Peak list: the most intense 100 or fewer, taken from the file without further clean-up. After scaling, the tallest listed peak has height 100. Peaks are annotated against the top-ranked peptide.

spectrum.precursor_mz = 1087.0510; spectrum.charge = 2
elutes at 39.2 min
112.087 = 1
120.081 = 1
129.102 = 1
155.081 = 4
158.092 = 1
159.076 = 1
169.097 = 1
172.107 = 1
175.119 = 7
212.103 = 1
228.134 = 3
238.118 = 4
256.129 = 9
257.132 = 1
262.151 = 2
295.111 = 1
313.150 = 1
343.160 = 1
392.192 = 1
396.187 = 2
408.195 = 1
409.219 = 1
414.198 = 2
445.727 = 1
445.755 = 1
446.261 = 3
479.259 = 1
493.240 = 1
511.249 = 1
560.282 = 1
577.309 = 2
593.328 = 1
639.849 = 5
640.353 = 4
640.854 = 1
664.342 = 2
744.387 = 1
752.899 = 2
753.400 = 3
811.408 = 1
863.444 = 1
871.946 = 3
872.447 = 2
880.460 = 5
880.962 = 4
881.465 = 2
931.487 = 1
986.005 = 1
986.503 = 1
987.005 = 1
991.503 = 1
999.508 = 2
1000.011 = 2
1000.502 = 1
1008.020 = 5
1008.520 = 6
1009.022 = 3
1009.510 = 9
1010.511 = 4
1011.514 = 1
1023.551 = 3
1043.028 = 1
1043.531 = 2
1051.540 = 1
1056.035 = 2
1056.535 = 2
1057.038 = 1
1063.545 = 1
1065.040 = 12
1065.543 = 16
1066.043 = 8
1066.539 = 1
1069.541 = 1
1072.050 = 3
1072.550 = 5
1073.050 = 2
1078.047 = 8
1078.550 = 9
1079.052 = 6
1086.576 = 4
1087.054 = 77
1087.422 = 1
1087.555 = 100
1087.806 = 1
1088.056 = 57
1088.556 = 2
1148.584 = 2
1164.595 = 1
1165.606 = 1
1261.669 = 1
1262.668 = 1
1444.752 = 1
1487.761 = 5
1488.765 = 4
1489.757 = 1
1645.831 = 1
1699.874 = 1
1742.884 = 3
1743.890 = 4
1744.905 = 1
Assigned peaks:
- y1 +R, 175.119
- y2 +S, 262.151
- y3 +F, 409.219
- y5 +PA, 577.309
- y6 +S, 664.342
- y7 +F, 811.408
- y9 +PT, 1009.510
- y11++ +LR, 639.849
- y13++ +PE, 752.899
- y16++ +PGT, 880.460
- y19++ +PGT, 1008.020
- y20++ +S, 1051.540
- b2 +AS, 159.076
- b3 +P, 256.129
- b4 +G, 313.150
- b5 +T, 414.198
- b6 +P, 511.249
- b12, 1164.595
- y1-NH3, 158.092
- y3-NH3, 392.192
- y5-NH3, 560.282
- y9-H2O, 991.503
- y10-NH3, 1148.584
- y13-NH3, 1487.761
- y13-NH3++, 744.387
- y15-NH3, 1645.831
- y16-NH3, 1742.884
- y16-NH3++, 871.946
- y19-NH3++, 999.508
- y20-NH3++, 1043.028
- b3-H2O, 238.118
- b5-H2O, 396.187
- b6-H2O, 493.240
- a3, 228.134
- precursor-H2O++, 1078.047
- precursor++, 1087.054
- PG internal, 155.081
- PA internal, 169.097
- SPGT internal, 343.160
- imm R-NH3, 112.087
- imm F, 120.081
- b3 isotope, 257.132
- y11++ isotope, 640.353
- y11++ 2nd isotope, 640.854
- y13++ isotope, 753.400
- y16-NH3++ isotope, 872.447
- y16++ isotope, 880.962
- y16++ 2nd isotope, 881.465
- y19-NH3++ isotope, 1000.011
- y19++ isotope, 1008.520
- y19++ 2nd isotope, 1009.022
- y9 isotope, 1010.511
- y9 2nd isotope, 1011.514
- y20-NH3++ isotope, 1043.531
- precursor-H2O++ isotope, 1078.550
- precursor-H2O++ 2nd isotope, 1079.052
- precursor++ isotope, 1087.555
- precursor++ 2nd isotope, 1088.056
- precursor++ 3rd isotope, 1088.556
- b12 isotope, 1165.606
- y13-NH3 isotope, 1488.765
- y13-NH3 2nd isotope, 1489.757
- y16-NH3 isotope, 1743.890
- y16-NH3 2nd isotope, 1744.905
ID: ASPGTPGTPELRPTFSPAFSR (99%)
Source protein: LIM domain-binding protein 3 (LDB3, O75112) | Position in protein: 128-148 | Measured neutral mass: 2172.087 Da

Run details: The biological source of the sample is Homo sapiens. Enzyme used for proteolysis: trypsin. Acquired with HCD fragmentation.